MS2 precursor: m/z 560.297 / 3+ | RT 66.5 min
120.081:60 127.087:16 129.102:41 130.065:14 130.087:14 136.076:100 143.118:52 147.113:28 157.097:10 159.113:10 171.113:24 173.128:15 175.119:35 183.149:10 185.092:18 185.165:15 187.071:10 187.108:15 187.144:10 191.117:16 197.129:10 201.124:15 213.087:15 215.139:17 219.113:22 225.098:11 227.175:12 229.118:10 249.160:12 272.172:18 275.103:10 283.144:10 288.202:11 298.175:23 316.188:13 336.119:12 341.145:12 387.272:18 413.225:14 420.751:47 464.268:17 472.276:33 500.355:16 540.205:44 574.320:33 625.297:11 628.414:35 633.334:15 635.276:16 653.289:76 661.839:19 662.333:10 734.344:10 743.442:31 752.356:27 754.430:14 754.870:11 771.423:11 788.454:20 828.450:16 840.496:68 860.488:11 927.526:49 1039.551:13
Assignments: 175.119 = y1 +R | 288.202 = y2 +L | 387.272 = y3 +V | 500.355 = y4 +I | 628.414 = y5 +Q | 743.442 = y6 +D | 840.496 = y7 +P | 420.751 = y7^2 | 927.526 = y8 +S | 464.268 = y8^2 | 225.098 = b2 +HS | 540.205 = b5 +N[+0.9840]AE | 653.289 = b6 +L | 752.356 = b7 +V | 635.276 = b6-H2O | 734.344 = b7-H2O | 625.297 = a6 | 341.145 = internal-PDQ
Proposed sequence: HSN[+0.9840]AELVSPDQIVLR
ID confidence: fairly confident
Alternatives: none in contention
Mods: deamidation on N3
Share of listed intensity explained: 37%
Bonds covered: 11 of 14
Neutral mass: 1677.869 Da

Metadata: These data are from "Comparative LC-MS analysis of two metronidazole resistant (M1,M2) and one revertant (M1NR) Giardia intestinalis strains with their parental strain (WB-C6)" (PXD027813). Taxon: Giardia lamblia ATCC 50803. Sample details: material: trophozoite cells; medium: TYI-S-33; strain: WB-C6; genotype: parental, metronidazole sensitive. The proteins underwent trypsin digestion. Run on Q Exactive Plus, fragmented with HCD.